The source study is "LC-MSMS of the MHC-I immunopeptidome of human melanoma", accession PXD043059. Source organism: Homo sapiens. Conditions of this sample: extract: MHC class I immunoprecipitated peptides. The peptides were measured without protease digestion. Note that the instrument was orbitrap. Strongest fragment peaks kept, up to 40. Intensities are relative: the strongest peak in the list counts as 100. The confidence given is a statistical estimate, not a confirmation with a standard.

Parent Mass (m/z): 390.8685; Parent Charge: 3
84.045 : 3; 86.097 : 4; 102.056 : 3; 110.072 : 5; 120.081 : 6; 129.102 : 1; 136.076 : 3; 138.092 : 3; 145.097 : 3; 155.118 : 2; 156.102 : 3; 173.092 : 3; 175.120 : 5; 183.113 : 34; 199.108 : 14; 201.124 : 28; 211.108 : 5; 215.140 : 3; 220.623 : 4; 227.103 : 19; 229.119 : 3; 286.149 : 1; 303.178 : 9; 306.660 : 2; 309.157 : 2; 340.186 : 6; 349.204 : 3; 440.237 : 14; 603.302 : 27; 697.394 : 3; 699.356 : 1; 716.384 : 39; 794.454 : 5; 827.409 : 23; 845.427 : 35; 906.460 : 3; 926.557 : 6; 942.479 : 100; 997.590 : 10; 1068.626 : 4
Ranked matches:
1. EVPELYHQR, probability 99%
Elemental formula: C52H79N15O16 | Theoretical neutral mass: 1169.5829 Da | Cleavages seen: 7 of 8 | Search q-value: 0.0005 | Source protein: KIF-binding protein (KIFBP, Q96EK5) | Residues: 298-306 | Observed mass: 1169.584 Da | Stretches of unproven order: E1-V2
Explained peaks: 84.045: imm E-18, 86.097: imm L/I, 102.056: a1, 110.072: imm H, 136.076: imm Y, 175.120: y1, 199.108: int PE-28, 201.124: a2, 211.108: b2-18, 220.623: y3^2, 227.103: int PE, 229.119: b2, 286.149: y2-17, 303.178: y2, 340.186: int PEL, 440.237: y3, 603.302: y4, 699.356: y5-17, 716.384: y5, 845.427: y6, 942.479: y7